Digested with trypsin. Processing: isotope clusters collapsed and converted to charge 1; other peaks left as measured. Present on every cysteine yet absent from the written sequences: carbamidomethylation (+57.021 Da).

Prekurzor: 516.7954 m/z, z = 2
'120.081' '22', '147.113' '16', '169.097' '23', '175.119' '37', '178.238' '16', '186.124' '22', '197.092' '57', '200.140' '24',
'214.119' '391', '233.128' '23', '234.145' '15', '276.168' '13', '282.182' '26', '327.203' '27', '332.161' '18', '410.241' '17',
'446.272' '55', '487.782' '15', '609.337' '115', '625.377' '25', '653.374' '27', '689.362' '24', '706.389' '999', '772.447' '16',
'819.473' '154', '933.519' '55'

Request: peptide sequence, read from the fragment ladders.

In neutral form, the 2+ precursor at m/z 516.7954 has a mass of 1031.576 Da.

y series, read from the C-terminus, starting from water plus a proton (19.018):
y1 175.119: +156.101 = R
y2 276.168: +101.049 = T
y4 446.272: +170.104 = tentatively A + V, or G + L/I, order unknown
y5 609.337: +163.065 = Y
y6 706.389: +97.052 = P
y7 819.473: +113.084 = L/I
y8 933.519: +114.046 = N
Step from the final y ion to the whole peptide (MH+): 99.06 = V

b ions, from the N-terminus, starting at a proton (1.007):
b2 214.119: +213.112 = tentatively G + R, or N + V, order unknown
b3 327.203: +113.084 = L/I

Partial sequence: VNLPY<gap 170.104>TR. L = Leu or Ile.

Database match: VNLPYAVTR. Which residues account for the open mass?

170.104 = AV (calculated 170.106)
The whole peptide comes to 1031.576 Da, against 1031.576 measured.

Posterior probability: 99%
Interpreted peaks:
175.119 → y_1
186.124 → a_2
197.092 → b_2-NH3
214.119 → b_2
276.168 → y_2
327.203 → b_3
332.161 → PYA internal
410.241 → y_7(2+)
446.272 → y_4
609.337 → y_5
689.362 → y_6-NH3
706.389 → y_6
819.473 → y_7
933.519 → y_8